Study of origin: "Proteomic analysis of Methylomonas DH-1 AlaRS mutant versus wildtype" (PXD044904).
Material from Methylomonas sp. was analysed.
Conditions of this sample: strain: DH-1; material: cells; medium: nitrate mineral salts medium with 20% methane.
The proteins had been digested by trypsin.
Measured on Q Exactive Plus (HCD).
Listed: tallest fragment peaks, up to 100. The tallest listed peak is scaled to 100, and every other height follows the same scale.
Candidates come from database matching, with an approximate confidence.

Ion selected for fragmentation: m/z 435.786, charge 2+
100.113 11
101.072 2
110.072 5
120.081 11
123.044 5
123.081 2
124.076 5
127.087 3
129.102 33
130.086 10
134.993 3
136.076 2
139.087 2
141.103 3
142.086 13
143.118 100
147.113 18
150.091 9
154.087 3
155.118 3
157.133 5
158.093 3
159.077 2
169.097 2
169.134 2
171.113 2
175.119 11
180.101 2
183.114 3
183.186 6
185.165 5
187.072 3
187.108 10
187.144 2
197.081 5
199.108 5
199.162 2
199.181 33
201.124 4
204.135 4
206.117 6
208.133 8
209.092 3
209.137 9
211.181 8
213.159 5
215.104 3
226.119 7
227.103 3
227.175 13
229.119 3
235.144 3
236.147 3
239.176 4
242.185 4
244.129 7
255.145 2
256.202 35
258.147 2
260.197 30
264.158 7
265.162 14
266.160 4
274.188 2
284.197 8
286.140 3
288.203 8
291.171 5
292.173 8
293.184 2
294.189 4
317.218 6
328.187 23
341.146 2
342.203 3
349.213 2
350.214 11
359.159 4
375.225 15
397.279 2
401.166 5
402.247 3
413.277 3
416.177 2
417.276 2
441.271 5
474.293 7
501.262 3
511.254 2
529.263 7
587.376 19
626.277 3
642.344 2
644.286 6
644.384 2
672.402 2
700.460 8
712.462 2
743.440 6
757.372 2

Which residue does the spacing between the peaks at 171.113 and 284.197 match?
Gap of 113.084 observed, consistent with residue mass 113.084 for leucine or isoleucine (L/I).

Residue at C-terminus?
Lysine [K].

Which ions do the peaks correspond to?
y1 +K 147.11
y2 +L 260.20
y3 +D 375.23
y4 +V 474.29
y5 +L 587.38
y5++ 294.19
y6 +L 700.46
b1 +[Carbamidomethyl]-L 171.11
b2 +L 284.20
b3 +L 397.28
y1-H2O 129.10
y1-NH3 130.09
y2-H2O 242.19
a1 143.12
a2 256.20
internal LVD 328.19
internal LLVD 441.27

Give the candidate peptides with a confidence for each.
{"[Carbamidomethyl]-LLLVDLK": "85%", "anything else": "15%"}

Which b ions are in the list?
b1, b2 and b3.